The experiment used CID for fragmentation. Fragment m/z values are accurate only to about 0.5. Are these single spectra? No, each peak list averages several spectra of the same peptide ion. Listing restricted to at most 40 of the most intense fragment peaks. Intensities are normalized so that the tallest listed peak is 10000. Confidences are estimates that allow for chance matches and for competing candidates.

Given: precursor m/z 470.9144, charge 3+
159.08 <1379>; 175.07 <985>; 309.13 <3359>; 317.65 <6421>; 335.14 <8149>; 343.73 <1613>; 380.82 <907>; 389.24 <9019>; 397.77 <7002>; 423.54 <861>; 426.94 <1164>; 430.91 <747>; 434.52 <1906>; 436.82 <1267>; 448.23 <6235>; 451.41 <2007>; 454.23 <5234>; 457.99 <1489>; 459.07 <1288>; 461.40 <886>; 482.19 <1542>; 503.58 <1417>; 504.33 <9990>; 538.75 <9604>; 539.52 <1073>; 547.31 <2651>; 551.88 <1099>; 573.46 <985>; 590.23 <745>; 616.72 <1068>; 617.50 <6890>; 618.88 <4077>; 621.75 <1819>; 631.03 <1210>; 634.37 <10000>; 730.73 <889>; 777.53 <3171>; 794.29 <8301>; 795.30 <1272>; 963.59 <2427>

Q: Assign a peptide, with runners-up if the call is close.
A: [iTRAQ8plex]-AGALC[Carbamidomethyl]WLC[Carbamidomethyl]R
Estimated probability: 99%

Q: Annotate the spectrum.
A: {"634.37": "y_4", "504.33": "b_3", "538.75": "b_7 2+", "389.24": "b_5 2+", "794.29": "y_5", "335.14": "y_2", "397.77": "y_5 2+", "617.50": "b_4", "317.65": "y_4 2+", "448.23": "y_3", "454.23": "y_6 2+", "618.88": "b_8 2+", "309.13": "b_4 2+", "777.53": "b_5", "963.59": "b_6", "482.19": "b_6 2+", "159.08": "imm W", "795.30": "y_5 iso1", "175.07": "y_1"}

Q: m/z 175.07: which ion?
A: m/z 175.07 = y_1; the last residue (R), charge 1+.

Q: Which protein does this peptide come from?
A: Protein BUNDLE SHEATH DEFECTIVE 2, chloroplastic (BSD2, Q9SN73), residues 103 to 111.

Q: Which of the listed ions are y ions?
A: y1, y2, y3, y4, y5 and y6.

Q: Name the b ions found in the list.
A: b3, b4, b5, b6, b7 and b8.